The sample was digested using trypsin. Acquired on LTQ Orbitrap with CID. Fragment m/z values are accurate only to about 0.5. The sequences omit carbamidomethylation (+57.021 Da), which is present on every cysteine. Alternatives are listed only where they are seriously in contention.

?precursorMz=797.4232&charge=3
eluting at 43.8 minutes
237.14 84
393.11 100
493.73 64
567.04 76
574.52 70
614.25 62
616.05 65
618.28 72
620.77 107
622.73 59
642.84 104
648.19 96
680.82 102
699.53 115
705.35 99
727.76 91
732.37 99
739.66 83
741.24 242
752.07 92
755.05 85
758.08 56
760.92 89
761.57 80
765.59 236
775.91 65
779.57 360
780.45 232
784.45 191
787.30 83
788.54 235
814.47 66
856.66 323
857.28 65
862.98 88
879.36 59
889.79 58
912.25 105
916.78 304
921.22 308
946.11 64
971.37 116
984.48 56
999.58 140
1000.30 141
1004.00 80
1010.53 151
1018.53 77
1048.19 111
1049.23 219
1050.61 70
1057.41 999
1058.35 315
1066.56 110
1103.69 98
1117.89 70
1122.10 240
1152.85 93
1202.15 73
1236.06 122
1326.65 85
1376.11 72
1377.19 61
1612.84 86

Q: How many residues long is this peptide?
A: It has 22 residues.

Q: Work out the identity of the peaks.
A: [(618.28, "y5+"), (788.54, "y7+"), (1018.53, "y9+"), (616.05, "y11++"), (1612.84, "y15+"), (856.66, "y16++"), (921.22, "y17++"), (971.37, "y18++"), (648.19, "y18+++"), (1000.30, "y19++"), (1057.41, "y20++"), (1122.10, "y21++"), (879.36, "b8+"), (912.25, "y17-H2O++"), (1049.23, "b20-H2O++ or y20-NH3++")]

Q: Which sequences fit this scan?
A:
  FEDGTEVTPALLVETGIVKDEK (confidence 99%)

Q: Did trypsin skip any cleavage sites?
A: Count: 1. Location: after K19.

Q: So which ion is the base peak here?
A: The identity of the m/z 1057.41 peak is y20++: the last 20 residues (DGTEVTPALLVETGIVKDEK), charge 2+.

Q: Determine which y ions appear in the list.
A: y5, y7, y9, y11, y15, y16, y17, y18, y19, y20 and y21.

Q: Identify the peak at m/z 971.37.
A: m/z 971.37 is due to y18++, that is, the last 18 residues (TEVTPALLVETGIVKDEK), charge 2+.